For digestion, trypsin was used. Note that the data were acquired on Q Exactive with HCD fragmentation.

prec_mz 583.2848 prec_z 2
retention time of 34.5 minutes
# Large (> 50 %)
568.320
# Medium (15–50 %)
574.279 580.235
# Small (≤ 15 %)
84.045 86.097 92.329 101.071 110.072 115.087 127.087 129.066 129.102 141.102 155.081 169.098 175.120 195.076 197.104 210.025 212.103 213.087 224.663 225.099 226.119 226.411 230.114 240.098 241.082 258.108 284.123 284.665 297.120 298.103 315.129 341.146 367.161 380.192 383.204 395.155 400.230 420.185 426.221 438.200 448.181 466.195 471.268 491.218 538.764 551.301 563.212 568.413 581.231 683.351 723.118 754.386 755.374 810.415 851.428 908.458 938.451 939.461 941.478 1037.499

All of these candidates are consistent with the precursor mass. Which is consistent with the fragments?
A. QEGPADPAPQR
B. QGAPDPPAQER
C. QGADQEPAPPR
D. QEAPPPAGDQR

Pick A, QEGPADPAPQR.

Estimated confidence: very strong
Assignments:
  84.045 imm E-18
  101.071 a1
  127.087 int. GP-28
  141.102 int. PA-28
  155.081 int. GP
  169.098 int. PA
  175.120 y1
  213.087 int. DP
  226.119 int. PQ
  230.114 a2
  240.098 b2-18
  241.082 b2-17
  258.108 b2
  284.123 int. EGP
  284.665 y5^2+
  297.120 b3-18
  298.103 b3-17
  315.129 b3
  341.146 int. GPAD
  383.204 y3-17
  395.155 b4-17
  400.230 y3
  426.221 y8^2+
  466.195 b5-17
  471.268 y4
  551.301 y5-17
  568.320 y5
  574.279 precursor-18^2+
  580.235 b6-18
  683.351 y6
  754.386 y7
  851.428 y8
  908.458 y9
  1037.499 y10